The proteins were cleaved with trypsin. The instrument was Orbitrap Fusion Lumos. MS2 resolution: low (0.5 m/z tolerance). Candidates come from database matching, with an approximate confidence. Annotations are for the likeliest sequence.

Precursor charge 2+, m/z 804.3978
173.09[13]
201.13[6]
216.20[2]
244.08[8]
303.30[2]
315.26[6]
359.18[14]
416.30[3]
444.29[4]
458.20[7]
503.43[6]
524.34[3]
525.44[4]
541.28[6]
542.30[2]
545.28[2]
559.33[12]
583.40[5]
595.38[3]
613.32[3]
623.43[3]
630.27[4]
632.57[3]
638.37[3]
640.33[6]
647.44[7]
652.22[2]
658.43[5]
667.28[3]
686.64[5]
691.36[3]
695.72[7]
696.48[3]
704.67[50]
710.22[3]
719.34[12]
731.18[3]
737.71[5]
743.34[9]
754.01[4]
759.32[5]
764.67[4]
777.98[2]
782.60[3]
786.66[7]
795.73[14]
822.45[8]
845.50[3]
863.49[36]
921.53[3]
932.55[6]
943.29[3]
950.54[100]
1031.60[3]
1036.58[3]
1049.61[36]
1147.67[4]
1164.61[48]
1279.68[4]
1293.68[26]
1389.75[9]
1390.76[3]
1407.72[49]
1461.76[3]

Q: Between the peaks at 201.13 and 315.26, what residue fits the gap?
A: The residue mass of asparagine (N) is 114.04, which matches the gap of 114.13.

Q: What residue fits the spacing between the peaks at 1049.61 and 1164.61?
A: The step is 115.00; aspartate (D) has residue mass 115.03 and matches it.

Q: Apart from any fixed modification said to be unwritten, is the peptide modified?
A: None.

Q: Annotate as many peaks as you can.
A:
303.30: y2+
503.43: y4+
719.34: y6+
863.49: y8+
950.54: y9+
1049.61: y10+
525.44: y10++
1164.61: y11+
1293.68: y12+
647.44: y12++
1407.72: y13+
704.67: y13++
754.01: y14++
201.13: b2+
315.26: b3+
444.29: b4+
559.33: b5+
658.43: b6+
1461.76: b14+
845.50: y8-H2O+
932.55: y9-H2O+
1031.60: y10-H2O+
1147.67: y11-NH3+
1389.75: y13-H2O+
541.28: b5-H2O+
640.33: b6-H2O+
173.09: a2+
630.27: a6+
795.73: precursor-H2O++

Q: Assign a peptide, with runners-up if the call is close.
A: TVNEDVSGSSESIRK, probability 0.99

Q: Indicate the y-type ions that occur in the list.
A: y2, y4, y6, y8, y9, y10, y11, y12, y13 and y14.

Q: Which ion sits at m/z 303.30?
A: The ion at m/z 303.30 is y2+, corresponding to the last 2 residues (RK), charge 1+.

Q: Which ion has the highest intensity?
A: m/z: 950.54 | Ion: y9+ | Description: the last 9 residues (SGSSESIRK), charge 1+

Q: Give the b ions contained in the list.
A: b2, b3, b4, b5, b6 and b14.